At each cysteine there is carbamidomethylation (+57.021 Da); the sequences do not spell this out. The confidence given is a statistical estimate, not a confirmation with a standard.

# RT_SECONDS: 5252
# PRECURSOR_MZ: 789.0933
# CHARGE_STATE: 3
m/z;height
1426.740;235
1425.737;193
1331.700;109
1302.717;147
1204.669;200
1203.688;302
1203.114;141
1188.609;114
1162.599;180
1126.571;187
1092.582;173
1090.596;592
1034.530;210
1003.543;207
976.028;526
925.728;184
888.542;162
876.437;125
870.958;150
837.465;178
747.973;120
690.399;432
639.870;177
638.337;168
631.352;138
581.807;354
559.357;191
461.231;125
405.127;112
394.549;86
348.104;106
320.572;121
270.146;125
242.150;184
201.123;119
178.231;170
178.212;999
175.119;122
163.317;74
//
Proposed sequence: K[+114.0429]VQHQDALQISDVVMASLLR, probability 0.90
Modifications: a diglycine remnant of ubiquitin on K1 | Molecular formula: C101H173N31O32S | Precursor error: -0.1 ppm | Share of listed intensity explained: 39% | Bonds covered: 9 of 19 | Observed mass: 2364.258 Da | Order taken from the database: K1-A7, A16-L19
Explained peaks: y1 at 175.119, b7^2 at 461.231, y5 at 559.357, b9^2 at 581.807, b10^2 at 638.337, y6 at 690.399, y16-H2O^2 at 870.958, y8 at 888.542, y9 at 1003.543, b8 at 1034.530, y10 at 1090.596, b9 at 1162.599, y11 at 1203.688

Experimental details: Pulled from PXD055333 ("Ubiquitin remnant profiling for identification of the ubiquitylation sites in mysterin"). The biological material was derived from Homo sapiens. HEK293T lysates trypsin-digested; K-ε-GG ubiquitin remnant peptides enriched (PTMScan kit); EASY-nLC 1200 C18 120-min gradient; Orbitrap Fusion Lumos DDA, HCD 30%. Sample conditions: strain: HEK293T; material: cells; genotype: mysterin wild type overexpression; extract: K-ε-GG ubiquitin remnant peptide enrichment. The protease used was trypsin. Instrument = Orbitrap Fusion Lumos; fragmentation = HCD.